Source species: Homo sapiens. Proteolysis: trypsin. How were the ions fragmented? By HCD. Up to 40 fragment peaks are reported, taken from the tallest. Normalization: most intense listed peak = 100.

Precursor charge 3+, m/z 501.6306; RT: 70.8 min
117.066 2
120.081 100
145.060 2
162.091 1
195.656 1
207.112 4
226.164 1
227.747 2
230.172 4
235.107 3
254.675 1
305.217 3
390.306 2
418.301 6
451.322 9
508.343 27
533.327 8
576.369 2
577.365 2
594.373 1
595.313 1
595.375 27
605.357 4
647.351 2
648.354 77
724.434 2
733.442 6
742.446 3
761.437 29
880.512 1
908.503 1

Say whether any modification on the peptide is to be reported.
Yes. To report: a TMTpro tag on the N-terminus and a TMTpro tag on K8.

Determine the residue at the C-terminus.
K, lysine.

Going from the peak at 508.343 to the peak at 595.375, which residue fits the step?
gap=87.032; residue=serine (S); residue mass=87.032

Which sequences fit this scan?
(+304.21)-IDDLFSGK(+304.21)
Estimated probability: 99%
Other contenders: -

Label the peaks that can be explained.
- 117.066: int(SG-CO)
- 120.081: Imm-F
- 145.060: int(SG)
- 207.112: int(FS-CO)
- 226.164: y1^2
- 235.107: int(FS)
- 254.675: y2^2
- 305.217: whole tag
- 390.306: a1
- 418.301: b1
- 451.322: y1
- 508.343: y2
- 533.327: b2
- 577.365: y3-H2O
- 595.375: y3
- 648.354: b3
- 724.434: y4-H2O
- 733.442: a4
- 742.446: y4
- 761.437: b4
- 880.512: a5
- 908.503: b5

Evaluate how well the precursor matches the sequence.
The mass error is +4.1 ppm, as the calculated m/z is 501.6285.

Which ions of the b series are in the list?
b1, b2, b3, b4 and b5.